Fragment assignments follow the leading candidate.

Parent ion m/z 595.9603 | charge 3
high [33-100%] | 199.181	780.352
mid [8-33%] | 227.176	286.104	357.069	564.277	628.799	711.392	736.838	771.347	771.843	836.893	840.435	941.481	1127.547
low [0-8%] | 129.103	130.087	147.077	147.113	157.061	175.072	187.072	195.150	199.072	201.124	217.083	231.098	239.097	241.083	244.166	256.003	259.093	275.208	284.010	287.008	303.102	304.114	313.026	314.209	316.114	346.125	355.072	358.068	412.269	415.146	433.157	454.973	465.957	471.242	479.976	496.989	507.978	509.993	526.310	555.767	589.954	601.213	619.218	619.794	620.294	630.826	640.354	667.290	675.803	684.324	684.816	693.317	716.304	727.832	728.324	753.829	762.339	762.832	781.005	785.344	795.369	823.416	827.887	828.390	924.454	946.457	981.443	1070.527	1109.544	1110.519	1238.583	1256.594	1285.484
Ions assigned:
- 147.113: y1
- 275.208: y2
- 412.269: y3
- 526.310: y4
- 640.354: y5
- 711.392: y6
- 840.435: y7
- 941.481: y8
- 471.242: y8^2+
- 1070.527: y9
- 1127.547: y10
- 564.277: y10^2+
- 1256.594: y11
- 628.799: y11^2+
- 693.317: y12^2+
- 736.838: y13^2+
- 780.352: y14^2+
- 836.893: y15^2+
- 227.176: b2
- 314.209: b3
- 129.103: y1-H2O
- 130.087: y1-NH3
- 924.454: y8-NH3
- 1109.544: y10-H2O
- 1110.519: y10-NH3
- 555.767: y10-NH3^2+
- 1238.583: y11-H2O
- 619.794: y11-H2O^2+
- 727.832: y13-H2O^2+
- 728.324: y13-NH3^2+
- 771.347: y14-H2O^2+
- 771.843: y14-NH3^2+
- 827.887: y15-H2O^2+
- 199.181: a2
- 589.954: precursor-H2O^3+
- 147.077: SS-CO internal
- 157.061: SS-H2O internal
- 175.072: SS internal
- 187.072: EG internal
- 199.072: SE-H2O internal
- 201.124: IS internal
- 217.083: SE internal
- 231.098: ET internal
- 241.083: EE-H2O internal
- 259.093: EE internal
- 286.104: SSE-H2O internal
- 304.114: SSE internal
- 316.114: EEG internal
- 346.125: SEE internal
- 433.157: SSEE internal
- 620.294: y11-H2O^2+ isotope
Call: LISSEEGETEANNHKK 99%
Modified residues: none
Elemental formula: C73H120N22O30
Intensity explained: 82%
Cleavages seen: 15 of 15
From protein: SUMO-activating enzyme subunit 2 (UBA2, Q9UBT2)
Taxon: Homo sapiens

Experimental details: Species: Homo sapiens. Fragmented by HCD.